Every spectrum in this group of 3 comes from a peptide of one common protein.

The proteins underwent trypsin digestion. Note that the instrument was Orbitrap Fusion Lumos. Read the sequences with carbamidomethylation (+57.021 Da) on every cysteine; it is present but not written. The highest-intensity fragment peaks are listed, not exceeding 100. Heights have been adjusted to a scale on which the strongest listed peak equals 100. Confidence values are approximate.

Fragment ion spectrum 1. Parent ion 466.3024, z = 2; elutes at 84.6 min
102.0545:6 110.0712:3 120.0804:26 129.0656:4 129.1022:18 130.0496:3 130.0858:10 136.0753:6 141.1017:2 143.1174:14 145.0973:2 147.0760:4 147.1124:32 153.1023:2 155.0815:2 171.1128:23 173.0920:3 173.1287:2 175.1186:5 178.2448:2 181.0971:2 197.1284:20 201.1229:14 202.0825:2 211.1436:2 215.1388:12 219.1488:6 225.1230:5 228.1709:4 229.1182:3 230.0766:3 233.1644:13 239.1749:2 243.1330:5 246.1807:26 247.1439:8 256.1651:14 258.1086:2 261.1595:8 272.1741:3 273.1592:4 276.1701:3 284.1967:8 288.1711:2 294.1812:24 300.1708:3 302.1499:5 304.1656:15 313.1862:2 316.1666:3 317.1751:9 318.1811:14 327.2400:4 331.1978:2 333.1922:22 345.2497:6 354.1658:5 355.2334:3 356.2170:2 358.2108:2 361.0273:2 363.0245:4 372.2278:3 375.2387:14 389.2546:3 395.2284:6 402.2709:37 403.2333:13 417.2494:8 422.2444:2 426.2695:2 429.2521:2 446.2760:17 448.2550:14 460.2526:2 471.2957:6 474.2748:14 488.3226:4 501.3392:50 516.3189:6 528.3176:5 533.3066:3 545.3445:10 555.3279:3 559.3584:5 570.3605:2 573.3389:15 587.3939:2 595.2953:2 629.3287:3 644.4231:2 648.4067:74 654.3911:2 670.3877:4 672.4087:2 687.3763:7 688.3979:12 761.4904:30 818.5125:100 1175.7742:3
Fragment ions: y8 at 818.5125, y6 at 648.4067, y5 at 501.3392, y4 at 402.2709, y1 at 147.1124, y7 at 761.4904, imm. F at 120.0804, y2 at 246.1807, b2 at 171.1128, y1-H2O at 129.1022, int. FVG at 304.1656, a2 at 143.1174, int. VGV at 256.1651, int. GLF at 318.1811, int. LF-CO at 233.1644, int. FVGV at 403.2333, y1-NH3 at 130.0858, int. GLFV at 417.2494, int. FV at 247.1439, b3 at 284.1967, int. LF at 261.1595, int. FV-CO at 219.1488, y3 at 345.2497, y2-H2O at 228.1709, y3-H2O at 327.2400, int. VGVV at 355.2334, b2-H2O at 153.1023
Sequence: LGLFVGVVK
Probability: 0.99

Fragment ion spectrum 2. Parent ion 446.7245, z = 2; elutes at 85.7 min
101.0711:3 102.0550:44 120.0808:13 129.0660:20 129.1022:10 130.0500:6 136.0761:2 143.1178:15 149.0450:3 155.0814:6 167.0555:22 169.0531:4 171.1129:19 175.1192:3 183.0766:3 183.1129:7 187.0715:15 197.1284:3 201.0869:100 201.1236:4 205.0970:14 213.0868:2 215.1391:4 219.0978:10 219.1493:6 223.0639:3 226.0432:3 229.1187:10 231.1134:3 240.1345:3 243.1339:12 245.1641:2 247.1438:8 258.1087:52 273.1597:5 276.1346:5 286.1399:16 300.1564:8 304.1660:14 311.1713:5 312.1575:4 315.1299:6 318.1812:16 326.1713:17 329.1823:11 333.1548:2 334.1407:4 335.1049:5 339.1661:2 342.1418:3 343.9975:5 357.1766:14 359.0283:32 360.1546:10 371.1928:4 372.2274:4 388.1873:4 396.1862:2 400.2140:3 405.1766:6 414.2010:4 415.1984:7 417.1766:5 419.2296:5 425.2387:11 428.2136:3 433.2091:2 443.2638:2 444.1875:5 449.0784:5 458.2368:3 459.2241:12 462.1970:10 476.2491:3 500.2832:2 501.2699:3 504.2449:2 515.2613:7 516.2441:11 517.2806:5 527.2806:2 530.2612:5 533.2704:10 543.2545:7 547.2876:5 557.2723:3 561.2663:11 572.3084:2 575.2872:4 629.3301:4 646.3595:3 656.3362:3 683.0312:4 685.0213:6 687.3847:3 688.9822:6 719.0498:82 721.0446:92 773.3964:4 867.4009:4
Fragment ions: y2-H2O at 201.0869, b3 at 258.1087, imm. E at 102.0550, b2 at 129.0660, int. GEV at 286.1399, int. FGL at 318.1812, int. VFG at 304.1660, b4 at 357.1766, imm. F at 120.0808, b6 at 561.2663, a4 at 329.1823, y2 at 219.0978, a6 at 533.2704, int. GLE at 300.1564, b6-H2O at 543.2545, y4-H2O at 371.1928, a5 at 476.2491, b7-H2O at 656.3362, a2 at 101.0711, b4-H2O at 339.1661, int. GEVF at 433.2091, b5 at 504.2449
Sequence: AGEVFGLEA
Probability: 0.99

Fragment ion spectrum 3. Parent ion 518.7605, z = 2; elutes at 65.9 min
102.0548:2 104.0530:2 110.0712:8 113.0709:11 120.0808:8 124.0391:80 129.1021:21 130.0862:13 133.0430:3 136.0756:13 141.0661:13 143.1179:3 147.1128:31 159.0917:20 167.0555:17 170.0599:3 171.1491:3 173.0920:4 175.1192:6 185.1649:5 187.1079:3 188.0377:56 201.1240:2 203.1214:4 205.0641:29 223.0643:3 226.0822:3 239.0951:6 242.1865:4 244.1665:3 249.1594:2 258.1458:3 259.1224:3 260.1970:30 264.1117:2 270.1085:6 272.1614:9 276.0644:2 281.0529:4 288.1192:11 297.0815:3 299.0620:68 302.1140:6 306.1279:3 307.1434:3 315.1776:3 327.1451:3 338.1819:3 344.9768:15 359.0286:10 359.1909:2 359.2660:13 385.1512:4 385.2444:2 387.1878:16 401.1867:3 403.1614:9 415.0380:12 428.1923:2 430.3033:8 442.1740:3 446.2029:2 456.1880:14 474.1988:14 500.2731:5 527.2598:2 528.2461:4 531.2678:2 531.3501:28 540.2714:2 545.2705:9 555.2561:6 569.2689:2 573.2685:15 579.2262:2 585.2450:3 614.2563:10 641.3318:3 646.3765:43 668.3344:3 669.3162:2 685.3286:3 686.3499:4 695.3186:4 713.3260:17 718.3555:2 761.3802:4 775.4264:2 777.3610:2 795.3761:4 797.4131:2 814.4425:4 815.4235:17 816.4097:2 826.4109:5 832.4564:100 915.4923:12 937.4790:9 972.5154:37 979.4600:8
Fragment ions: y7 at 832.4564, y6 at 646.3765, y1 at 147.1128, y2 at 260.1970, b2 at 205.0641, y5 at 531.3501, y1-H2O at 129.1021, imm. W at 159.0917, y7-NH3 at 815.4235, b7-CH4SO at 713.3260, int. DTAV at 387.1878, int. WDTA at 474.1988, y1-NH3 at 130.0862, b2-CH4SO at 141.0661, y3 at 359.2660, y8-CH4SO at 915.4923, int. DTA at 288.1192, b6-CH4SO at 614.2563, int. WDT at 403.1614, int. TAV at 272.1614, y4 at 430.3033, int. DTA-H2O at 270.1085, b8-CH4SO at 826.4109, y7-H2O at 814.4425, int. WDT-H2O at 385.1512, y2-H2O at 242.1865, y6-NH3++ at 315.1776, b3-CH4SO at 327.1451, b4-CH4SO at 442.1740, imm. M at 104.0530, int. TAVL at 385.2444
Sequence: GM[Oxidation]WDTAVLK
Probability: 0.99

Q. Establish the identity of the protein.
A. MICOS complex subunit MIC13 (g.11060, A0A1B6GB62, Cuerna arida).

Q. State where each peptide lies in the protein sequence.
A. LGLFVGVVK (104-112), GMWDTAVLK (154-162), AGEVFGLEA (163-171).

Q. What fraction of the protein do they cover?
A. Together they cover 27 out of 171 residues (16%).